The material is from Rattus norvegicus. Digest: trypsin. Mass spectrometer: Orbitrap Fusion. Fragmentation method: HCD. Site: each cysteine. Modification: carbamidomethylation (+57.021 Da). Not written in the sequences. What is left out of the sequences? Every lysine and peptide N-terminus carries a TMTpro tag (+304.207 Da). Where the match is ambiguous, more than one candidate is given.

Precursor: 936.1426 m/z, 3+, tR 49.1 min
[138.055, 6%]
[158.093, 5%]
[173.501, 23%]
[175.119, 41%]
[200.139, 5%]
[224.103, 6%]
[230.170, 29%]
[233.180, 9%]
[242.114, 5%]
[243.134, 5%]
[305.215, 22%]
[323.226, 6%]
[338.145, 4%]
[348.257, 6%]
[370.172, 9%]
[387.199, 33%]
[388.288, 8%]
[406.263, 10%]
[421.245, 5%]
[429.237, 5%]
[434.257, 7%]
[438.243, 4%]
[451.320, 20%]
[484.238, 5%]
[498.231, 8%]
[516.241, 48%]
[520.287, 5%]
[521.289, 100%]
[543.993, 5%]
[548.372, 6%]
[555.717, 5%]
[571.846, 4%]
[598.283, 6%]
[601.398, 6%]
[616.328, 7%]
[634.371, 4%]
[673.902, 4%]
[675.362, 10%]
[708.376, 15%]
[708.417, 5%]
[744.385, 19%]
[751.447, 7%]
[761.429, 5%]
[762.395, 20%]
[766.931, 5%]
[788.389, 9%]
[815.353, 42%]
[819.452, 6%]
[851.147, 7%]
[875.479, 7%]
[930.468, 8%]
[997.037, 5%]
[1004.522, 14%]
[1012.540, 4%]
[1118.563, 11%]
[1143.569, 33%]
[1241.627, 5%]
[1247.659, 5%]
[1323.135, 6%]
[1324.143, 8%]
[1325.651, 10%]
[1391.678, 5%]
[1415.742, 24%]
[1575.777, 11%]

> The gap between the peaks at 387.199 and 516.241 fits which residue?
The gap comes to 129.042. The residue that fits is glutamate (E), residue mass 129.043.

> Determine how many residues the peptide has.
20 residues in total.

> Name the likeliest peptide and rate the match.
TDPGSIENLCPAKPSDEPDR, very strong

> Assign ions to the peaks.
158.093: y1-NH3
175.119: y1
224.103: int(PGS-H2O)
242.114: int(PGS)
243.134: int(IE)
305.215: intact tag
370.172: y3-NH3
387.199: y3
406.263: b1
484.238: int(PGSIE)
498.231: y4-H2O
516.241: y4
521.289: b2
598.283: int(PGSIEN)
601.398: int(PAK)
675.362: b4
708.376: y10^2
744.385: b5-H2O
761.429: int(CPAK)
762.395: b5
788.389: y11^2
815.353: y7
875.479: b6
930.468: parent-NH3^3
1004.522: b7
1118.563: b8
1143.569: y18^2
1247.659: y8
1391.678: b10
1415.742: y10
1575.777: y11

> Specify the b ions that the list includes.
b1, b2, b4, b5, b6, b7, b8 and b10.

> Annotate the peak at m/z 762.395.
m/z 762.395 is assigned as b5, that is, the first 5 residues (TDPGS), charge 1+.

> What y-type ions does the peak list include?
y1, y3, y4, y7, y8, y10, y11 and y18.